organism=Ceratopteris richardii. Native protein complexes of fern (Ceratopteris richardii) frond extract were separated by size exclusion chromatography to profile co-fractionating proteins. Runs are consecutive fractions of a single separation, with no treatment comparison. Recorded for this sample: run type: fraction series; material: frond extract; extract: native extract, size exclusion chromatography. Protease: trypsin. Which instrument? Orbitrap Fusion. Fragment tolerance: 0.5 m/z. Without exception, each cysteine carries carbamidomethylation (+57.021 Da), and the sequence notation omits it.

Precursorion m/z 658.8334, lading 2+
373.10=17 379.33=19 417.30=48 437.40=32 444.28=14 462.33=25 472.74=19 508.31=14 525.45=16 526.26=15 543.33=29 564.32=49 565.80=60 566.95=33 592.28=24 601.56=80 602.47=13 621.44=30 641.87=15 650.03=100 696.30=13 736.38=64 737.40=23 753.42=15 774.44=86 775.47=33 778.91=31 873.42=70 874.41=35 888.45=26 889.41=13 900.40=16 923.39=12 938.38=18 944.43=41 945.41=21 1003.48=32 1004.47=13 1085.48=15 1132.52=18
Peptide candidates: {"ALEDNPLFNAGR": 0.99}
Mods: none | Formula: C57H89N17O19 | Calculated monoisotopic mass: 1315.6521 Da | Precursor error: +0.1 ppm | Intensity explained: 47% | Backbone bonds with an ion: 7 of 11 | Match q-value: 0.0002 | Protein match: beta-aspartyl-peptidase (KP509_14G088400, A0A8T2TF51) | Position in protein: 58-69 | Residues whose order the peaks leave open: A1-L2, P6-L7, N9-A10, G11-R12
Fragment annotation: 417.30 y4, 543.33 b5, 564.32 y5, 650.03 precursor-H2O++, 736.38 b7-NH3, 737.40 b7-NH3 isotope, 753.42 b7, 774.44 y7, 775.47 y7 isotope, 888.45 y8, 889.41 y8 isotope, 900.40 b8, 1003.48 y9, 1004.47 y9 isotope, 1085.48 b10, 1132.52 y10